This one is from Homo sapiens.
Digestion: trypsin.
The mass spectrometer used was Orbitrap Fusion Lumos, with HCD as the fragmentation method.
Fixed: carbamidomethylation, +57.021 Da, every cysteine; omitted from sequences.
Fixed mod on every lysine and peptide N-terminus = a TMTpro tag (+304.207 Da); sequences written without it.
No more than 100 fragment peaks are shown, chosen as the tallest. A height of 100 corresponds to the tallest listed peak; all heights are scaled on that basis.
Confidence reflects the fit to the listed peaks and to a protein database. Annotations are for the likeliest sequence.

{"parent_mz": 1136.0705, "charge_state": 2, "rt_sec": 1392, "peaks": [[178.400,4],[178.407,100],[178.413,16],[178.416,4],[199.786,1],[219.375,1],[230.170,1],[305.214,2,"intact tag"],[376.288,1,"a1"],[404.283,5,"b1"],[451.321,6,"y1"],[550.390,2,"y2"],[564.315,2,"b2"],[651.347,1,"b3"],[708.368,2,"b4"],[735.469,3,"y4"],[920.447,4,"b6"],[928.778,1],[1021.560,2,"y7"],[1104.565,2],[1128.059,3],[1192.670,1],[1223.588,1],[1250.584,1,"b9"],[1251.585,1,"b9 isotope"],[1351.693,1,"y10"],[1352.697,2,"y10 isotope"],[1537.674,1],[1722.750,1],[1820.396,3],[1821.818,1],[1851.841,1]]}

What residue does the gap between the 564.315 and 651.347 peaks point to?
The match is serine (S): gap 87.032, residue mass 87.032.

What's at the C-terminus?
Lysine, K.

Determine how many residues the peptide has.
It has 16 residues.

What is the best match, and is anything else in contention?
VCSGPDCGLGNDNAVK (prob. 99%)